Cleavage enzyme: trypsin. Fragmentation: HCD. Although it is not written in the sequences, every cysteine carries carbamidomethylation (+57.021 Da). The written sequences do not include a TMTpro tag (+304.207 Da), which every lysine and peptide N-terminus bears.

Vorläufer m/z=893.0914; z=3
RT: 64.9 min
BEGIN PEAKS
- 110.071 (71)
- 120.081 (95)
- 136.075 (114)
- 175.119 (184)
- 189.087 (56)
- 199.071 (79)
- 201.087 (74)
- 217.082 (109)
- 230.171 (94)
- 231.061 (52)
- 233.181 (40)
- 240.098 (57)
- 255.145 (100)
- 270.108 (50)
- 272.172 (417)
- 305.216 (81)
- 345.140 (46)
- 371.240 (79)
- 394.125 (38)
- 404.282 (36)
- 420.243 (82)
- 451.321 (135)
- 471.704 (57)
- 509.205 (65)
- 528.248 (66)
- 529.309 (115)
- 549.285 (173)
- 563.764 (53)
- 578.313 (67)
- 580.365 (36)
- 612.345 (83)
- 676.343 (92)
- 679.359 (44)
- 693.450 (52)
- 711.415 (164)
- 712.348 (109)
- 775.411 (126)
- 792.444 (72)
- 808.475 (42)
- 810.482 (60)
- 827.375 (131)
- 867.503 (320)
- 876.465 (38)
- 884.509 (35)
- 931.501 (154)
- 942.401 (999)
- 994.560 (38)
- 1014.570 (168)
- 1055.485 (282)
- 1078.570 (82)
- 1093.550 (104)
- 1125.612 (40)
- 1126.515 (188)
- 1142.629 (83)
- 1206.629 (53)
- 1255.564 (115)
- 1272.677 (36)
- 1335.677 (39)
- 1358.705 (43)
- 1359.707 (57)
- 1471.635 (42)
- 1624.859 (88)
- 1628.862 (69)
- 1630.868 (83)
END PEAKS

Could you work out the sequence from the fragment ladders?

Precursor m/z 893.0914, charge 3+, neutral mass 2676.252 Da.

y series (read from the C-terminus; start 19.018, water plus a proton):
y1 175.119: +156.101 = R
y2 272.172: +97.053 = P
y3 371.240: +99.068 = V
y5 529.309: +158.069 = possibly A + S, or G + T
y6 676.343: +147.034 = M(+15.99)
y7 775.411: +99.068 = V
y(n) 931.501: +156.090 = possibly R, or G + V
y(n) 1078.570: +147.069 = F
y(n) 1206.629: +128.059 = Q
y(n) 1335.677: +129.048 = E
Remaining mass between the last y ion and MH+: 1341.58 = an unassigned stretch

From a start of one proton (1.007), the b ions read from the N-terminal end:
b1 420.243: +419.236 = D with the terminal +304.21
b2 549.285: +129.042 = E
b3 712.348: +163.063 = Y
b4 827.375: +115.027 = D
b5 942.401: +115.026 = D
b6 1055.485: +113.084 = L/I
b7 1126.515: +71.030 = A
b8 1255.564: +129.049 = E
b10 1471.635: +216.071 = possibly D + T, or E + S

Between the cleavages of b 1255.564 and y 1335.677, by the precursor mass: 87.03 = S

Result: DEYDDLAESEQF[gap 156.090]VM[+15.9949][gap 158.069]VPR, incomplete where a mass is shown. Mass does not tell L from I, so L stands for either.

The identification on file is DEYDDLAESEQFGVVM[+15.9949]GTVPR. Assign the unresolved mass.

- GV: calculated 156.090, observed 156.090
- GT: calculated 158.069, observed 158.069
Its calculated mass is 2676.255 Da, and the precursor gives 2676.252.

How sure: 99%
Labelled peaks: {"y1": 175.119, "y2": 272.172, "y3": 371.240, "y5": 529.309, "y6": 676.343, "y7": 775.411, "y9": 931.501, "y10": 1078.570, "y11": 1206.629, "y12": 1335.677, "b1": 420.243, "b2": 549.285, "b3": 712.348, "b4": 827.375, "b5": 942.401, "b6": 1055.485, "b7": 1126.515, "b8": 1255.564, "b10": 1471.635, "y2-NH3": 255.145, "y6-CH4SO": 612.345, "y7-CH4SO": 711.415, "y8-CH4SO": 810.482, "y9-CH4SO": 867.503, "y10-CH4SO": 1014.570, "y11-CH4SO": 1142.629, "y13-CH4SO": 1358.705, "ES-CO internal": 189.087, "ES-H2O internal": 199.071, "AE internal": 201.087, "ES internal": 217.082, "DD internal": 231.061, "SEQ internal": 345.140, "YDD internal": 394.125, "imm F": 120.081, "imm Y": 136.075, "tag ion": 305.216, "y13-CH4SO isotope": 1359.707}